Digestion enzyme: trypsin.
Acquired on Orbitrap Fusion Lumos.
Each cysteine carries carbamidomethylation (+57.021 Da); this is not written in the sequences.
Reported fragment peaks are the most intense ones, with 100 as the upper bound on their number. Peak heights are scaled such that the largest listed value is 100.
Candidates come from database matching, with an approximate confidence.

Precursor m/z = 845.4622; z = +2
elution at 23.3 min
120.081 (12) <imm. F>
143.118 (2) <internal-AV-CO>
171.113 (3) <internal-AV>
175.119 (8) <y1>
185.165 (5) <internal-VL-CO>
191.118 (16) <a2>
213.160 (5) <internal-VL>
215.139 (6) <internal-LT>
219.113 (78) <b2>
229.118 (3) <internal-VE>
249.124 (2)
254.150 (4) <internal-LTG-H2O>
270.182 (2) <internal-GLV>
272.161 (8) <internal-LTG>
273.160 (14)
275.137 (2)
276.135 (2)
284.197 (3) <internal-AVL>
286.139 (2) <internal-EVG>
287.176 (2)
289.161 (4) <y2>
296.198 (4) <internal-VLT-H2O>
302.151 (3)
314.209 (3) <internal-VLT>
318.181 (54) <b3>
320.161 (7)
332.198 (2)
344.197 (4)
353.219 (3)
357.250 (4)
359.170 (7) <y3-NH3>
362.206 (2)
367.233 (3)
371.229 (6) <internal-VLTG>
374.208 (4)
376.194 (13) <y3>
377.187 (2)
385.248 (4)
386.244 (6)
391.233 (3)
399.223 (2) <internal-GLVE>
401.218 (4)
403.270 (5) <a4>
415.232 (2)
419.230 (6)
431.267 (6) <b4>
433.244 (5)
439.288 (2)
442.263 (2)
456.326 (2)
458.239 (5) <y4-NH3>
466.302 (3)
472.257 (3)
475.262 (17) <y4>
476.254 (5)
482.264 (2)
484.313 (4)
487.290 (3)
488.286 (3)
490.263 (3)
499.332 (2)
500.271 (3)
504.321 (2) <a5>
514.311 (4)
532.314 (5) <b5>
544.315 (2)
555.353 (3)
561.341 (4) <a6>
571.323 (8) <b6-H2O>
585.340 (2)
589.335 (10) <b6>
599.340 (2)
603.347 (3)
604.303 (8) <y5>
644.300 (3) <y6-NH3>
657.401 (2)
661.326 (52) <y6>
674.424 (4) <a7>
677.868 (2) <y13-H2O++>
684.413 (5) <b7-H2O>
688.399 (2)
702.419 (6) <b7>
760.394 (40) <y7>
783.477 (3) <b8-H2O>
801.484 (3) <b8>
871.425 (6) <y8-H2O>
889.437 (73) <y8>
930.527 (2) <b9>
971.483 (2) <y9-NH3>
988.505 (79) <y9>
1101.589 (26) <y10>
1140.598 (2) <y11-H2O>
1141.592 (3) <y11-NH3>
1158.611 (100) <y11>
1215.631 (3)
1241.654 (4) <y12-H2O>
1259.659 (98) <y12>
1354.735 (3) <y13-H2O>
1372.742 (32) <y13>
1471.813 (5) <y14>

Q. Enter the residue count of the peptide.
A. Length: 16 residues.

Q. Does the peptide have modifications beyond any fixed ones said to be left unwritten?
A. None to report.

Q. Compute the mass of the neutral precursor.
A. With 1.00728 as the proton mass, (m/z − 1.00728) × 2 = 1688.910 Da.

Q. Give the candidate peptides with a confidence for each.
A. FAVLTGLVEVGEVSNR [0.99]

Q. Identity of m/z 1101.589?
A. Ion y10 is the peak at m/z 1101.589: the last 10 residues (LVEVGEVSNR), charge 1+.

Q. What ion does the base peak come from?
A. m/z 1158.611 represents y11, namely the last 11 residues (GLVEVGEVSNR), charge 1+.

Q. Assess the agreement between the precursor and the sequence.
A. Taking 845.4621 as the calculated m/z, the error equals +0.1 ppm.

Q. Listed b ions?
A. b2, b3, b4, b5, b6, b7, b8 and b9.